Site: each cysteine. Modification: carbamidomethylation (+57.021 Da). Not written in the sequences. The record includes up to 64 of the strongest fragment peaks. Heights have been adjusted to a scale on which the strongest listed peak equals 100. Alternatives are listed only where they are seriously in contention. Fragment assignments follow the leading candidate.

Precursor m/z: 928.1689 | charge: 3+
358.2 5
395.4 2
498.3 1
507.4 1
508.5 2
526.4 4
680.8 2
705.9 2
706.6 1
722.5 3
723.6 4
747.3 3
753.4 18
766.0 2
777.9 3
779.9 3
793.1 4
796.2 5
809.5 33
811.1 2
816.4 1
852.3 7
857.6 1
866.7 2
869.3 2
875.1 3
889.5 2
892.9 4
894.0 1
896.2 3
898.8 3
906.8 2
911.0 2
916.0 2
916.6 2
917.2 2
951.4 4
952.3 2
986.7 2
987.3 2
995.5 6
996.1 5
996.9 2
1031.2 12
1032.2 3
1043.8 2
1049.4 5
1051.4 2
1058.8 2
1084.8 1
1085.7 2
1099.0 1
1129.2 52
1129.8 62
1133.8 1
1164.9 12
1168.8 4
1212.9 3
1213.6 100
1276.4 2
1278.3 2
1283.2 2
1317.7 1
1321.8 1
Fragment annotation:
358.2: b3
526.4: b5
722.5: b7
753.4: y23(3+)
809.5: y25(3+)
852.3: y26(3+)
1031.2: y21(2+)
1129.2: y23(2+)
1164.9: y24(2+)
1213.6: y25(2+)
Possible sequences:
* LDEPAPVAPLAVEEVKEEAKPAPVAAAA, 0.90
Modifications: none; Molecular formula: C125H204N30O41; Calculated monoisotopic mass: 2781.4800 Da; Precursor error: +1.7 ppm; Explained intensity: 57%; Cleavages seen: 5 of 27; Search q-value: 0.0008; Protein: Uncharacterized protein (M408DRAFT_332069, A0A0C2WC24); Position in protein: 215-242; Species: Serendipita vermifera; Order taken from the database: L1-D2, P6-V7, A8-A28

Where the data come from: Material from Serendipita vermifera MAFF 305830 was analysed. The study characterises how two endomycorrhizal Serendipitaceae fungi, Serendipita vermifera and Serendipita bescii, respond at the protein level to nitrogen or phosphorus starvation in vitro. Each fungus was grown in control, nitrogen-starved and phosphorus-starved conditions in biological triplicate, and the culture supernatant proteome was profiled, mostly with duplicate injections. The sample was digested using trypsin. Fragments were measured at unit resolution, so match them within 0.5 m/z.